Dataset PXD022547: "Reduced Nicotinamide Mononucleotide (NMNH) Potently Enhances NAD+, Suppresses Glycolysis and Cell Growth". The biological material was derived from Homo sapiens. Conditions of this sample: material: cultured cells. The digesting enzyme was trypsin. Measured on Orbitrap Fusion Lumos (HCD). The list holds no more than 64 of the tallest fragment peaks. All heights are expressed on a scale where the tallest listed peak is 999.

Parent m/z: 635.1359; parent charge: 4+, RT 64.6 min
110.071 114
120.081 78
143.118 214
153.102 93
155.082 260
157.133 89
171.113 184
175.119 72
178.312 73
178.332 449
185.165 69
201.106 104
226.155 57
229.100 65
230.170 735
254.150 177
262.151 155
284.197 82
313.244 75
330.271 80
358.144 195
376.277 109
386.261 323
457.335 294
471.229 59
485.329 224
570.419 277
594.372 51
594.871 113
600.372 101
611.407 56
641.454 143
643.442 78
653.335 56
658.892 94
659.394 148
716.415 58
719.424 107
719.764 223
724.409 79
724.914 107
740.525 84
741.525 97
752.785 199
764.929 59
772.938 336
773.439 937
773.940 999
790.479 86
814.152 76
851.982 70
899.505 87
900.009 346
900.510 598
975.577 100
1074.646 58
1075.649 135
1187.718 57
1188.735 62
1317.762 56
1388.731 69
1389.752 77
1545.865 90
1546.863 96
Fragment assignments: 175.119 y1 | 262.151 y2 | 975.577 y6 | 1074.646 y7 | 594.372 y8^2 | 658.892 y9^2 | 724.409 y10^2 | 772.938 y11^2 | 899.505 y14^2 | 171.113 b2 | 284.197 b3 | 740.525 b5 | 153.102 b2-18 | 143.118 a2 | 230.170 cleaved tag | 659.394 y9^2 isotope | 724.914 y10^2 isotope
Best match: VAIVK[+229.1629]PGVPMEIVLNK[+229.1629]ESR, probability 99%
Mods: a TMT 6/10/11-plex tag on K5 and a TMT 6/10/11-plex tag on K16
Molecular formula: C109[13C]8H203N27[15N]2O30S
Calculated mass: 2536.5180 Da
Mass error: -1.4 ppm
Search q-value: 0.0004
Source protein: Hypoxia up-regulated protein 1 (HYOU1, Q9Y4L1)
Residues: 47-65
Order not shown by the fragments: V1-A2, V4-K5, P6-V8, L14-E17